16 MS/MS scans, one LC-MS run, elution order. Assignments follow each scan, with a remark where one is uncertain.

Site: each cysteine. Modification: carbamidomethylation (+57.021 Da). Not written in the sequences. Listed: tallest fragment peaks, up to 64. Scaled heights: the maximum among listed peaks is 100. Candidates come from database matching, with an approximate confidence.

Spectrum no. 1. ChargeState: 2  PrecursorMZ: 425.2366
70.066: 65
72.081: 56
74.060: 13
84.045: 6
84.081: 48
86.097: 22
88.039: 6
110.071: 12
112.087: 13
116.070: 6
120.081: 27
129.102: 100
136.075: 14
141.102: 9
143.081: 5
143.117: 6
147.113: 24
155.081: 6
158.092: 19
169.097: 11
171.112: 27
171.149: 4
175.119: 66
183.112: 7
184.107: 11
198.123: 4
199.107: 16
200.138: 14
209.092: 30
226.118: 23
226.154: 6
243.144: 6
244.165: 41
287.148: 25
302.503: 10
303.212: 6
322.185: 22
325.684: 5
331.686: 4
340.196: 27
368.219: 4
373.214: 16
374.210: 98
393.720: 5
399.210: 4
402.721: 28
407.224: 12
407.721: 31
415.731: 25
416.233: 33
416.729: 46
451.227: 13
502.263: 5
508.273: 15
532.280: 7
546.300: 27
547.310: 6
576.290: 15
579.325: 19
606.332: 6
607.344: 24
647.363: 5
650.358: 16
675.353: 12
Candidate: TPAKEFR as its M+1 isotope, probability 99%
Bonds covered: 6 of 6
Neutral mass: 848.459 Da (M+1 peak)
Order not fixed by the main ion series: none
Marked peaks: [(175.119, "y1 +R"), (322.185, "y2 +F"), (451.227, "y3 +E"), (579.325, "y4 +K"), (650.358, "y5 +A"), (325.684, "y5^2+"), (374.210, "y6^2+ +P"), (199.107, "b2 +TP"), (158.092, "y1-17"), (74.060, "a1"), (171.112, "a2"), (415.731, "parent-18^2+"), (70.066, "imm(P)"), (84.045, "imm(E-18)"), (84.081, "imm(K-17)"), (112.087, "imm(R-17)"), (120.081, "imm(F)"), (416.233, "parent-18^2+ iso1")]

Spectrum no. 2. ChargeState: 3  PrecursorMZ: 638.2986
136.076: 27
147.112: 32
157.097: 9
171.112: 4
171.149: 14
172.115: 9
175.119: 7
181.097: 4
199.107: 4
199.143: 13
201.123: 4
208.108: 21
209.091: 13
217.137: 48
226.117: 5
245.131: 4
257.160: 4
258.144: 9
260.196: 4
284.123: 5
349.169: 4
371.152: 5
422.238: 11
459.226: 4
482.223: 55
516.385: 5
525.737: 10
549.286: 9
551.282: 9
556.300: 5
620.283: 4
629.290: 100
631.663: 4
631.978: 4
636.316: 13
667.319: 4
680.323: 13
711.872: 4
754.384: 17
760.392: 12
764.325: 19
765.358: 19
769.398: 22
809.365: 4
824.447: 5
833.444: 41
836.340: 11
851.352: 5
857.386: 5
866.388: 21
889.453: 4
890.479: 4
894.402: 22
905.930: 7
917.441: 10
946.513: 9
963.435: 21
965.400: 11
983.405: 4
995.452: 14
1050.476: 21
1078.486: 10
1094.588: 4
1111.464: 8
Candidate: TPTRPSNYTEESSLSDK as its M+1 isotope, probability 90%
Bonds covered: 10 of 16
Neutral mass: 1911.874 Da (M+1 peak)
Order not fixed by the main ion series: T3-N7, S13-L14, S15-D16
Marked peaks: [(147.112, "y1 +K"), (349.169, "y3 +SD"), (549.286, "y5 +SL"), (636.316, "y6 +S"), (765.358, "y7 +E"), (894.402, "y8 +E"), (995.452, "y9 +T"), (857.386, "y15^2+"), (905.930, "y16^2+ +P"), (199.107, "b2 +TP"), (754.384, "b7"), (917.441, "b8 +Y"), (459.226, "b8^2+"), (181.097, "b2-18"), (171.112, "a2"), (889.453, "a8"), (136.076, "imm(Y)")]

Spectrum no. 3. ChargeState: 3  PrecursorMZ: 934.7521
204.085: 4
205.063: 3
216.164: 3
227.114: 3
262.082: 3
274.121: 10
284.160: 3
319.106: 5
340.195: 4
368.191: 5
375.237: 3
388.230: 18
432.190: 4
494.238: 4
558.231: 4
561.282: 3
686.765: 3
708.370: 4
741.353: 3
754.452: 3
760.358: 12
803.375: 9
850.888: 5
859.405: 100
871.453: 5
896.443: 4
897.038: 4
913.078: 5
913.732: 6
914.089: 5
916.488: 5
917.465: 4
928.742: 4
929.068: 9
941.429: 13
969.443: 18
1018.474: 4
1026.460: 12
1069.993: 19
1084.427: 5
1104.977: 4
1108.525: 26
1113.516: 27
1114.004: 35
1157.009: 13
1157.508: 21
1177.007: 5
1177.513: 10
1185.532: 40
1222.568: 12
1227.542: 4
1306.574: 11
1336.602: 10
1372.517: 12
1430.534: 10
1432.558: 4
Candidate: LGGGM[+15.9949]GSSSNGYPTGRPNEYGGWDVNR as its M+1 isotope, probability 90%
Bonds covered: 11 of 26
Neutral mass: 2801.234 Da (M+1 peak)
Order not fixed by the main ion series: L1-M5, G11-Y12, P13-T14, G15-R16, P17-Y20, G21-D24, V25-R27
Marked peaks: [(388.230, "y3 +VNR"), (803.375, "y7"), (1306.574, "y11"), (760.358, "y13^2+ +GR"), (859.405, "y15^2+ +PT"), (969.443, "y17^2+ +GY"), (1026.460, "y18^2+ +N"), (1069.993, "y19^2+ +S"), (1113.516, "y20^2+ +S"), (1157.009, "y21^2+ +S"), (1185.532, "y22^2+ +G"), (432.190, "b5"), (1084.427, "b12"), (850.888, "y15-17^2+"), (1104.977, "y20-17^2+"), (1177.007, "y22-17^2+"), (368.191, "b5-64"), (558.231, "b7-18"), (913.078, "parent-64^3+"), (928.742, "parent-17^3+"), (205.063, "GM[+15.9949] internal"), (262.082, "GGM[+15.9949] internal"), (319.106, "GGGM[+15.9949] internal"), (1157.508, "y21^2+ iso1"), (1177.513, "y22-17^2+ iso1")]

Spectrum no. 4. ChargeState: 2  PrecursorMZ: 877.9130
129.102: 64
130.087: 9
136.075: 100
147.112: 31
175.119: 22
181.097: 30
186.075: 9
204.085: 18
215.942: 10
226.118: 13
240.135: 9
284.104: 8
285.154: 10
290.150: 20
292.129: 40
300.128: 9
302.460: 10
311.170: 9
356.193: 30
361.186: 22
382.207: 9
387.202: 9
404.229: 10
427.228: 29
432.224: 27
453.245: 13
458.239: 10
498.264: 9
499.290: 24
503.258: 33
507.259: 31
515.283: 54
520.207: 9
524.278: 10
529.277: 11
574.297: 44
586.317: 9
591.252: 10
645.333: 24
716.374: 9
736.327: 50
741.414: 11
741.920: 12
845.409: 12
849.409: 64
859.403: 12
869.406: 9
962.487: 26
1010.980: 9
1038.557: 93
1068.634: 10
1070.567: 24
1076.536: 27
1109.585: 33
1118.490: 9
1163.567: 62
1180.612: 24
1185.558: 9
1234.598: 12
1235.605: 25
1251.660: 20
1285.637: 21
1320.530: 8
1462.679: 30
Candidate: YQNNASNIINDSCIK as its M+1 isotope, probability 99%
Bonds covered: 9 of 14
Neutral mass: 1753.811 Da (M+1 peak)
Order not fixed by the main ion series: Y1-Q2, N10-D11, S12-I14
Marked peaks: [(147.112, "y1 +K"), (507.259, "y4 +SCI"), (736.327, "y6 +ND"), (849.409, "y7 +I"), (962.487, "y8 +I"), (1076.536, "y9 +N"), (1163.567, "y10 +S"), (1234.598, "y11 +A"), (1462.679, "y13 +NN"), (292.129, "b2 +YQ"), (520.207, "b4 +NN"), (591.252, "b5 +A"), (129.102, "y1-18"), (130.087, "y1-17"), (300.128, "NNA internal"), (136.075, "imm(Y)"), (1235.605, "y11 iso1")]

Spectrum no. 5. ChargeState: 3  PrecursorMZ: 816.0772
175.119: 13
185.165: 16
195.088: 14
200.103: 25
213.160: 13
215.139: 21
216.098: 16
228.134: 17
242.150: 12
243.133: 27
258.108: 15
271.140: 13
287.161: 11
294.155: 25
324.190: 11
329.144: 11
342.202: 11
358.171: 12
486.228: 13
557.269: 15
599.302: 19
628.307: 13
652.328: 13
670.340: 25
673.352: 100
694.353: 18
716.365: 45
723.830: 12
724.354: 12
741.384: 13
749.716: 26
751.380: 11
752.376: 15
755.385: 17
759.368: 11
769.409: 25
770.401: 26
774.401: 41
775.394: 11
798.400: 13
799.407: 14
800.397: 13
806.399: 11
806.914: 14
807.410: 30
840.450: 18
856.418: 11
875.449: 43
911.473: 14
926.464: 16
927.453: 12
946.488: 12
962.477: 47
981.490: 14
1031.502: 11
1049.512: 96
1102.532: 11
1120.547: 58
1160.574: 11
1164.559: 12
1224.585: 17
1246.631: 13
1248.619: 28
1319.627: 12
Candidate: ELVQEAVAASQAQASSTTPSTSGPK as its M+1 isotope, probability 99%
Bonds covered: 16 of 24
Neutral mass: 2445.210 Da (M+1 peak)
Order not fixed by the main ion series: E1-L2, Q4-E5, P19-K25
Marked peaks: [(673.352, "y7"), (774.401, "y8 +T"), (875.449, "y9 +T"), (962.477, "y10 +S"), (1049.512, "y11 +S"), (1120.547, "y12 +A"), (1248.619, "y13 +Q"), (1319.627, "y14 +A"), (724.354, "y15^2+ +Q"), (243.133, "b2 +EL"), (342.202, "b3 +V"), (599.302, "b5 +QE"), (670.340, "b6 +A"), (769.409, "b7 +V"), (840.450, "b8 +A"), (911.473, "b9 +A"), (1031.502, "y11-18"), (1102.532, "y12-18"), (324.190, "b3-18"), (652.328, "b6-18"), (752.376, "b7-17"), (981.490, "b10-17"), (215.139, "a2"), (185.165, "LV-28 internal"), (200.103, "QA internal"), (213.160, "LV internal"), (216.098, "SQ internal"), (228.134, "VQ internal"), (242.150, "AVA internal"), (258.108, "QE internal"), (271.140, "AQA internal"), (329.144, "QEA internal"), (358.171, "AASQ internal")]

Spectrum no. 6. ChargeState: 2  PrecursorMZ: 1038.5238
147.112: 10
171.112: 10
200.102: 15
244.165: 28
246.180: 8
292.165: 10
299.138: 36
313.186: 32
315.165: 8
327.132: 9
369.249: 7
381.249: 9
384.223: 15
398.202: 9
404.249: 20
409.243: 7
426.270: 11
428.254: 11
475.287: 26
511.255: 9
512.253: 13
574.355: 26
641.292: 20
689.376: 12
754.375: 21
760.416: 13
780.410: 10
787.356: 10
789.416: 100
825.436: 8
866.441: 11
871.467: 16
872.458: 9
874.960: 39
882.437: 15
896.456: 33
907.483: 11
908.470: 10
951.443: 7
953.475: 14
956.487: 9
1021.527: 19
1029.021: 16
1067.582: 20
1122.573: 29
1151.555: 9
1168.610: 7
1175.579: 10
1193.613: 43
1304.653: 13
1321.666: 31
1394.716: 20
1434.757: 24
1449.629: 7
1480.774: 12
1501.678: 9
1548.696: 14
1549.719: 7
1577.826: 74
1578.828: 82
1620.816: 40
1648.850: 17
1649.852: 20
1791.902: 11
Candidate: YYKGELQATNFADVAGTVK as its M+1 isotope, probability 99%
Bonds covered: 17 of 18
Neutral mass: 2075.033 Da (M+1 peak)
Order not fixed by the main ion series: G16-T17
Marked peaks: [(147.112, "y1 +K"), (246.180, "y2 +V"), (404.249, "y4 +GT"), (475.287, "y5 +A"), (574.355, "y6 +V"), (689.376, "y7 +D"), (760.416, "y8 +A"), (907.483, "y9 +F"), (1021.527, "y10 +N"), (1122.573, "y11 +T"), (1193.613, "y12 +A"), (1321.666, "y13 +Q"), (1434.757, "y14 +L"), (1620.816, "y16 +GE"), (874.960, "y17^2+ +K"), (956.487, "y18^2+ +Y"), (327.132, "b2 +YY"), (512.253, "b4 +KG"), (641.292, "b5 +E"), (754.375, "b6 +L"), (882.437, "b7 +Q"), (953.475, "b8 +A"), (1501.678, "b13"), (1304.653, "y13-17"), (866.441, "y17-17^2+"), (299.138, "a2"), (1029.021, "parent-18^2+"), (171.112, "VA internal"), (200.102, "QA internal"), (292.165, "YK internal"), (313.186, "LQA internal"), (315.165, "KGE internal")]

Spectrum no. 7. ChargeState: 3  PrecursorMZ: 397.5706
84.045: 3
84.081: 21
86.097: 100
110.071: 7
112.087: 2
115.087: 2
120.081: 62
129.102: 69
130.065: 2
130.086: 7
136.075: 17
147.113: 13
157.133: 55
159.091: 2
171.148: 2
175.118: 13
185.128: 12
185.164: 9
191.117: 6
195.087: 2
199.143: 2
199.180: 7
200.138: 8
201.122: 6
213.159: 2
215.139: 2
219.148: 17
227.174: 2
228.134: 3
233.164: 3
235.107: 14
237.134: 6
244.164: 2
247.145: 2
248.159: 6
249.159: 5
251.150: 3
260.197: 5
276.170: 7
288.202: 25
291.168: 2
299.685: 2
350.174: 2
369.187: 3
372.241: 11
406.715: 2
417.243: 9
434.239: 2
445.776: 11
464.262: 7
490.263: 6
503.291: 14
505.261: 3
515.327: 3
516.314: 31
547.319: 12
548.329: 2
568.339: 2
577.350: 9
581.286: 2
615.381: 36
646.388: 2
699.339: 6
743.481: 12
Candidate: ALDFKVVEIR as its M+1 isotope, probability 99%
Bonds covered: 8 of 9
Neutral mass: 1189.690 Da (M+1 peak)
Order not fixed by the main ion series: A1-L2
Marked peaks: [(175.118, "y1 +R"), (288.202, "y2 +I"), (417.243, "y3 +E"), (516.314, "y4 +V"), (615.381, "y5 +V"), (743.481, "y6 +K"), (372.241, "y6^2+"), (445.776, "y7^2+ +F"), (503.291, "y8^2+ +D"), (185.128, "b2 +AL"), (157.133, "a2"), (171.148, "VV-28 internal"), (199.143, "VV internal"), (276.170, "FK internal"), (490.263, "DFKV internal"), (84.045, "imm(E-18)"), (84.081, "imm(K-17)"), (86.097, "imm(L/I)"), (112.087, "imm(R-17)"), (120.081, "imm(F)")]

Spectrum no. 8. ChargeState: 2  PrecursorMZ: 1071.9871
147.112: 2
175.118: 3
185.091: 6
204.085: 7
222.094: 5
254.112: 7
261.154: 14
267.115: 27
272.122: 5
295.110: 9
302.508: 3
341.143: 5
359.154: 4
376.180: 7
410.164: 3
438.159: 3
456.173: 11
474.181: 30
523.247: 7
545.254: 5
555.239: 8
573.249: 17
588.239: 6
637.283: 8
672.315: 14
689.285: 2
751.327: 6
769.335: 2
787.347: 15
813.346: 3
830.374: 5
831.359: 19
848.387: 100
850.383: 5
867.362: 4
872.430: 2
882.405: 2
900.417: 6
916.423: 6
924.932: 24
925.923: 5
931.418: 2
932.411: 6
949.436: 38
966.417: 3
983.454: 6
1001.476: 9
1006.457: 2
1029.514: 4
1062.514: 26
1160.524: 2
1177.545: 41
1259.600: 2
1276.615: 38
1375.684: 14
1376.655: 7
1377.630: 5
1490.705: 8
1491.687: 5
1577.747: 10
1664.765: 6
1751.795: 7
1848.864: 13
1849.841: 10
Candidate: MYPSSSDVVDLTPNNFDNK, probability 99%
Bonds covered: 18 of 18
Neutral mass: 2141.960 Da
Order not fixed by the main ion series: none
Marked peaks: [(147.112, "y1 +K"), (261.154, "y2 +N"), (376.180, "y3 +D"), (523.247, "y4 +F"), (637.283, "y5 +N"), (751.327, "y6 +N"), (848.387, "y7 +P"), (949.436, "y8 +T"), (1062.514, "y9 +L"), (1177.545, "y10 +D"), (1276.615, "y11 +V"), (1375.684, "y12 +V"), (1490.705, "y13 +D"), (1577.747, "y14 +S"), (1664.765, "y15 +S"), (1751.795, "y16 +S"), (1848.864, "y17 +P"), (924.932, "y17^2+"), (1006.457, "y18^2+ +Y"), (295.110, "b2 +MY"), (867.362, "b8"), (966.417, "b9 +V"), (359.154, "y3-17"), (830.374, "y7-18"), (831.359, "y7-17"), (931.418, "y8-18"), (932.411, "y8-17"), (1160.524, "y10-17"), (1259.600, "y11-17"), (916.423, "y17-17^2+"), (267.115, "a2"), (185.091, "PS internal"), (254.112, "PSS-18 internal"), (272.122, "PSS internal"), (474.181, "PSSSD internal"), (573.249, "PSSSDV internal"), (588.239, "PNNFD internal")]

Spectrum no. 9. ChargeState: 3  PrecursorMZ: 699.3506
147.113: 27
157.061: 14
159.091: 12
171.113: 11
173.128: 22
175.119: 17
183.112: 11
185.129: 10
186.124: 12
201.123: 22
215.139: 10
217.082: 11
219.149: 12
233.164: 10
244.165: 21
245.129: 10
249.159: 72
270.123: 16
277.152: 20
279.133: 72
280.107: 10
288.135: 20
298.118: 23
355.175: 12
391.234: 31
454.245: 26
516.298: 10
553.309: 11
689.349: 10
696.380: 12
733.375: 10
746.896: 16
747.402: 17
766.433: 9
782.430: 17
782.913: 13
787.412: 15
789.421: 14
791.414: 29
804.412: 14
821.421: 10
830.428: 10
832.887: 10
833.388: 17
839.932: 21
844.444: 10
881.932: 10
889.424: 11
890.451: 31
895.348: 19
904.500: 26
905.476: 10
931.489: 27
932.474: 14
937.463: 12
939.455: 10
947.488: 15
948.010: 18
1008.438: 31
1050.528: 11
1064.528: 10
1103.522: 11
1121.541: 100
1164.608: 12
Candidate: EWTDATVQHDVKFFPFK as its M+1 isotope, probability 99%
Bonds covered: 8 of 16
Neutral mass: 2095.030 Da (M+1 peak)
Order not fixed by the main ion series: E1-W2, V7-Q8, H9-F14, P15-F16
Marked peaks: [(147.113, "y1 +K"), (391.234, "y3 +PF"), (1164.608, "y9"), (696.380, "y11^2+ +VQ"), (746.896, "y12^2+ +T"), (782.430, "y13^2+ +A"), (839.932, "y14^2+ +D"), (890.451, "y15^2+ +T"), (277.152, "y2-17"), (881.932, "y15-17^2+"), (298.118, "b2-18"), (288.135, "a2"), (159.091, "imm(W)"), (747.402, "y12^2+ iso1")]

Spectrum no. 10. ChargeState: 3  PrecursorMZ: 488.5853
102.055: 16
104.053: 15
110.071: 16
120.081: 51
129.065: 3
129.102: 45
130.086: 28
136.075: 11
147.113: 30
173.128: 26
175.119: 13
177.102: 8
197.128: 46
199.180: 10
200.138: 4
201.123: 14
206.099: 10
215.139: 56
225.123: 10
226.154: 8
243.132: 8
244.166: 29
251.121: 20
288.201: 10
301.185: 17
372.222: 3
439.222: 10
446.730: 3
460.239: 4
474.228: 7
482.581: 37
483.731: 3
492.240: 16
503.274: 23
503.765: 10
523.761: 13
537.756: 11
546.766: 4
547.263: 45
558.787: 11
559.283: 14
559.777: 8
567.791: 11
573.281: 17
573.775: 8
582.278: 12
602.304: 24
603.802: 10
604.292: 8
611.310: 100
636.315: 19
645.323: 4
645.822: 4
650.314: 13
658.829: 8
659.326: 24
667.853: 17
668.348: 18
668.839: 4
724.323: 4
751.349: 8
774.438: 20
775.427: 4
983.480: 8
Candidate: no peptide assigned
Neutral mass: 1462.734 Da

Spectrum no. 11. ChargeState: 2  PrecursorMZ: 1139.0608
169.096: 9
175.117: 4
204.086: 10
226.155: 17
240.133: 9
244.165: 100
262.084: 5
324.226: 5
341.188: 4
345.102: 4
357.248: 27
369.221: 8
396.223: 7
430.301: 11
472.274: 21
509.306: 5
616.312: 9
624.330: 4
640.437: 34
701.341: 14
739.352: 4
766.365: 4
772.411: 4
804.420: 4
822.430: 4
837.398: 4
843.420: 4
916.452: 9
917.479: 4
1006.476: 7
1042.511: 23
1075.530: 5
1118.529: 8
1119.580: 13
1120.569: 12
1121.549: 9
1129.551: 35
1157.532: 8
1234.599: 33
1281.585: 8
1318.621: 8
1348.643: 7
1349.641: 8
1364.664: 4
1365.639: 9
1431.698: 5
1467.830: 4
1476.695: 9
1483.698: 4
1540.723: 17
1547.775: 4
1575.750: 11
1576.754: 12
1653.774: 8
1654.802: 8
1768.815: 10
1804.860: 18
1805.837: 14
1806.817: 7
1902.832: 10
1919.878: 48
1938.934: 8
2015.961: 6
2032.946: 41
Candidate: EVSELREYLDNQVNDDLPK as its M+1 isotope, probability 99%
Bonds covered: 11 of 18
Neutral mass: 2276.107 Da (M+1 peak)
Order not fixed by the main ion series: E1-E4, L5-E7, N14-D15, P18-K19
Marked peaks: [(244.165, "y2 +PK"), (357.248, "y3 +L"), (472.274, "y4 +D"), (701.341, "y6 +ND"), (1042.511, "y9 +NQV"), (1157.532, "y10 +D"), (916.452, "y15^2+"), (843.420, "b7"), (1006.476, "b8 +Y"), (1119.580, "b9 +L"), (1234.599, "b10 +D"), (1348.643, "b11 +N"), (1476.695, "b12 +Q"), (1575.750, "b13 +V"), (1804.860, "b15 +ND"), (1919.878, "b16 +D"), (2032.946, "b17 +L"), (226.155, "y2-18"), (1902.832, "b16-17"), (1547.775, "a13"), (1129.551, "parent-18^2+"), (345.102, "NDD internal"), (1349.641, "b11 iso1"), (1576.754, "b13 iso1")]

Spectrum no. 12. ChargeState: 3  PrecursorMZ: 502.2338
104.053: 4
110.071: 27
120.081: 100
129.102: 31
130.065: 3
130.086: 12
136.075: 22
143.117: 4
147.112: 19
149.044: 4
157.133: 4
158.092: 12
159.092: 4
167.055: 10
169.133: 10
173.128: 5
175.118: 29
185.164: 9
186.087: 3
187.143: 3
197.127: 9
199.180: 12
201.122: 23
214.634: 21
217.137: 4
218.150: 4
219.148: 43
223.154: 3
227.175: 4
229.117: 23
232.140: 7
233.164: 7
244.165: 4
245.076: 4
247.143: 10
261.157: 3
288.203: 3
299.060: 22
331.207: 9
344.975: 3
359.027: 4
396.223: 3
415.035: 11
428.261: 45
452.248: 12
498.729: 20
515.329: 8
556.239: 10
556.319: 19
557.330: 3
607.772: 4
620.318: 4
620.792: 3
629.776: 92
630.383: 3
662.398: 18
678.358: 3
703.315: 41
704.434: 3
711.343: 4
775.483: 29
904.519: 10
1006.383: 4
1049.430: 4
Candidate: VFFDMTADGAPVGR + a sodium ion in place of a proton (+21.982 Da) (site open), probability 90%
Neutral mass: 1503.680 Da
Marked peaks: [(175.118, "y1 +R"), (232.140, "y2 +G"), (331.207, "y3 +V"), (428.261, "y4 +P"), (214.634, "y4^2+"), (556.319, "y6 +GA"), (498.729, "y10^2+"), (556.239, "y11^2+ +D"), (629.776, "y12^2+ +F"), (703.315, "y13^2+ +F"), (247.143, "b2 +VF"), (1006.383, "b9"), (158.092, "y1-17"), (219.148, "a2"), (169.133, "PV-28 internal"), (197.127, "PV internal"), (104.053, "imm(M)"), (120.081, "imm(F)")]

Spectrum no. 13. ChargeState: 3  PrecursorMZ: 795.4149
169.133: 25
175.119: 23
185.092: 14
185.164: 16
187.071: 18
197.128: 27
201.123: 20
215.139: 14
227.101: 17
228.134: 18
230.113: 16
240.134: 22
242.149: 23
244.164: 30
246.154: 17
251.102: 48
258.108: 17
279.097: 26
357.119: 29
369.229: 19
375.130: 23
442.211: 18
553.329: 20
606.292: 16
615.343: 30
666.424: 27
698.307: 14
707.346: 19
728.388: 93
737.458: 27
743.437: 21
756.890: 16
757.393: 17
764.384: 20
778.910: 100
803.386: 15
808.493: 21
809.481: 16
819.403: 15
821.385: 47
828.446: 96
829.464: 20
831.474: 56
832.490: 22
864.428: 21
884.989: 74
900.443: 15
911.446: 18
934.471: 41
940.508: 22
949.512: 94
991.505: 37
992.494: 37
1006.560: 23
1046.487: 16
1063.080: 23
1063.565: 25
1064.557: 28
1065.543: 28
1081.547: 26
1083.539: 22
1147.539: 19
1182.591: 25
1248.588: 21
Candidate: LSANEAEPVLNGPVCPFVNVQK as its M+2 isotope, probability 55%; alternatively LSANEAEPVLN[+0.9840]GPVCPFVNVQK as its M+1 isotope, probability 5%
Neutral mass: 2383.223 Da (M+2 peak)
Marked peaks (best match): [(831.474, "y7"), (991.505, "y8 +C"), (201.123, "b2 +LS"), (911.446, "b9"), (698.307, "b7-17"), (244.164, "a3")]

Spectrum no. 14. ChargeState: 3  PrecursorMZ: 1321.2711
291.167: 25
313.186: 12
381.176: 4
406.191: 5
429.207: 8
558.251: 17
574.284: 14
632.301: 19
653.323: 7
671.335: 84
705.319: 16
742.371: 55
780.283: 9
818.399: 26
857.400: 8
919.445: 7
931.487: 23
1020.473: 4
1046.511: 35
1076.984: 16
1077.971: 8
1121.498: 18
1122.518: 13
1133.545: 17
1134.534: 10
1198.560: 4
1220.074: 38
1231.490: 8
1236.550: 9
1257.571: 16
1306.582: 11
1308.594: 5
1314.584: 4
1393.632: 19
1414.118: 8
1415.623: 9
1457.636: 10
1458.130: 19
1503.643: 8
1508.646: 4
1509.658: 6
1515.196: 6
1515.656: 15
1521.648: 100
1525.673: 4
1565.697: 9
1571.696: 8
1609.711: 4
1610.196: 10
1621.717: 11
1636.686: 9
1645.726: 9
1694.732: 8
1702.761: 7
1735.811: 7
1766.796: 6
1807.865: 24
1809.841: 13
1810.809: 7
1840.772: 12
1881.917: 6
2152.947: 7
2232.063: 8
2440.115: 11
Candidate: GADGKEFLLDSPYGDELPSKGFDPGMDTYDAPPADGSK as its M+2 isotope, probability 99%
Bonds covered: 22 of 37
Neutral mass: 3960.791 Da (M+2 peak)
Order not fixed by the main ion series: G1-K5, P12-D15, P18-K20, G21-F22, P24-M26, P33-A34, G36-K38
Marked peaks: [(291.167, "y3 +GSK"), (406.191, "y4 +D"), (574.284, "y6 +PA"), (671.335, "y7 +P"), (742.371, "y8 +A"), (857.400, "y9 +D"), (1020.473, "y10 +Y"), (1121.498, "y11 +T"), (1236.550, "y12 +D"), (1521.648, "y15 +PGM"), (1636.686, "y16 +D"), (1840.772, "y18 +GF"), (2152.947, "y21 +PSK"), (1076.984, "y21^2+"), (1414.118, "y27^2+"), (1457.636, "y28^2+ +S"), (1571.696, "y30^2+ +LD"), (429.207, "b5"), (558.251, "b6 +E"), (705.319, "b7 +F"), (818.399, "b8 +L"), (931.487, "b9 +L"), (1046.511, "b10 +D"), (1133.545, "b11 +S"), (1565.697, "b15"), (1694.732, "b16 +E"), (1807.865, "b17 +L"), (1220.074, "b23^2+"), (1609.711, "b30^2+"), (653.323, "y7-18"), (1503.643, "y15-18"), (1314.584, "parent-18^3+"), (313.186, "PSK internal"), (381.176, "DAPP internal"), (632.301, "PSKGFD internal"), (1458.130, "y28^2+ iso1")]

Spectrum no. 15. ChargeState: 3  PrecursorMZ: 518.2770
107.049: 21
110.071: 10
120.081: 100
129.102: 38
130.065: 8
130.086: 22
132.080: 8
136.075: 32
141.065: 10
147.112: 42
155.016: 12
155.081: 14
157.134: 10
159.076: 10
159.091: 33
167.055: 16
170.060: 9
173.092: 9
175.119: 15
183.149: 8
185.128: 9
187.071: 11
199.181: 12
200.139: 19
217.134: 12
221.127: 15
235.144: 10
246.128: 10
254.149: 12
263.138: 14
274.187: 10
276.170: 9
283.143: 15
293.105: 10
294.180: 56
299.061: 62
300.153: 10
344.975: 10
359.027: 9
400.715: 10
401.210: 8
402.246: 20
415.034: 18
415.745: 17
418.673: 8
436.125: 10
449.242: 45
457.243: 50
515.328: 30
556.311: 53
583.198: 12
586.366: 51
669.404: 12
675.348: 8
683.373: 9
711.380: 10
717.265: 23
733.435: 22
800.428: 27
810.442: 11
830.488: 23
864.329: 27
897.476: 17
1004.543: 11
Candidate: ADLTFSSPFALQVR as its M+1 isotope, probability 99%
Bonds covered: 10 of 13
Neutral mass: 1551.809 Da (M+1 peak)
Order not fixed by the main ion series: A1-D2, T4-F5
Marked peaks: [(175.119, "y1 +R"), (274.187, "y2 +V"), (402.246, "y3 +Q"), (515.328, "y4 +L"), (586.366, "y5 +A"), (733.435, "y6 +F"), (830.488, "y7 +P"), (415.745, "y7^2+"), (1004.543, "y9 +SS"), (683.373, "y12^2+ +LTF"), (187.071, "b2 +AD"), (300.153, "b3 +L"), (159.076, "a2"), (449.242, "LTFS internal"), (120.081, "imm(F)")]

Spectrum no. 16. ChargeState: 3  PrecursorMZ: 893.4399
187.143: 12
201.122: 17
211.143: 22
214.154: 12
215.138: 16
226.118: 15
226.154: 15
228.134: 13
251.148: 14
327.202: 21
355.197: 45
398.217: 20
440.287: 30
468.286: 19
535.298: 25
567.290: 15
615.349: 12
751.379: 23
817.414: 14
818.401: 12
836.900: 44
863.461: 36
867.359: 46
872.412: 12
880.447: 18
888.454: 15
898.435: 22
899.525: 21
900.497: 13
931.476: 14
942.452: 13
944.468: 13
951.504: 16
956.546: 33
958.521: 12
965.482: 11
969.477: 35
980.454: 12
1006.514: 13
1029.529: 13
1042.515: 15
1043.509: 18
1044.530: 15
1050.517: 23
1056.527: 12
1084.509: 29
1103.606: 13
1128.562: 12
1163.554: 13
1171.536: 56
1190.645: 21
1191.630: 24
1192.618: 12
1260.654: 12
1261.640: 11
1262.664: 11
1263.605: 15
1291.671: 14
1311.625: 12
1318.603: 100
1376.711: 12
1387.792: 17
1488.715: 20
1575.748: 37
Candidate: LGAEVDEASGIPQFGYYEAISSFAR as its M+1 isotope, probability 65%
Neutral mass: 2677.298 Da (M+1 peak)
Marked peaks: [(567.290, "y5"), (880.447, "y8 +EAI"), (1043.509, "y9 +Y"), (1263.605, "y11 +GY"), (818.401, "y14^2+ +PQF"), (872.412, "b9"), (1042.515, "b11 +GI"), (214.154, "a3")]

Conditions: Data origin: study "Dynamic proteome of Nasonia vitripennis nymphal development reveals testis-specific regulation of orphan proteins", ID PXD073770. The biological material was derived from Nasonia vitripennis. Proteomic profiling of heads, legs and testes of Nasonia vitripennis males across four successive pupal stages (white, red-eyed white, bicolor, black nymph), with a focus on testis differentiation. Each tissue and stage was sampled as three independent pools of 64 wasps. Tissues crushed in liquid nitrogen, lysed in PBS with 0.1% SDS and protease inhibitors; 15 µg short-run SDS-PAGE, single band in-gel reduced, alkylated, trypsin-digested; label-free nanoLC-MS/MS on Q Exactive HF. The proteins had been digested by trypsin. Run on Q Exactive HF.